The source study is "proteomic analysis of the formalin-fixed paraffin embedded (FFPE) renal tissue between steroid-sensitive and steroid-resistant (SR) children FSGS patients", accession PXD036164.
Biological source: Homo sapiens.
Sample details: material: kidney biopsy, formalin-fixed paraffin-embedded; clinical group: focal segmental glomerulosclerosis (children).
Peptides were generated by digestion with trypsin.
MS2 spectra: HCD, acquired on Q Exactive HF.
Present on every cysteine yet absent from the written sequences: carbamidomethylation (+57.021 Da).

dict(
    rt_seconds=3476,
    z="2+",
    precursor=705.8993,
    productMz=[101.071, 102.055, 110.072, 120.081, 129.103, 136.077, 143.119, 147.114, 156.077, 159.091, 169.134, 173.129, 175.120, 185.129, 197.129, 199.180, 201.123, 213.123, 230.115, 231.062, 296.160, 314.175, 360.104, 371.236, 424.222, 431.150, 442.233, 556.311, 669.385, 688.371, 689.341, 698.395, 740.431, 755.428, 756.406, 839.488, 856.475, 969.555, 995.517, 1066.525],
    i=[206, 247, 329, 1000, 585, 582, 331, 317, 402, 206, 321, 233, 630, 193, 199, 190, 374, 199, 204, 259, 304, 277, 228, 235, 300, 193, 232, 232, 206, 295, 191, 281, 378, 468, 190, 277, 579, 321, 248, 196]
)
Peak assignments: 175.120 (y1) | 856.475 (y8) | 755.428 (y7) | 969.555 (y9) | 296.160 (b3-H2O) | 424.222 (b4-H2O) | 698.395 (y6) | 314.175 (b3) | 371.236 (y3) | 442.233 (b4) | 101.071 (immonium Q) | 213.123 (b2) | 185.129 (a2)
Candidate: (fo)-LATQLTGPVMPVR
Confidence: more likely than not, 80%
Precursor neutral mass: 1409.784 Da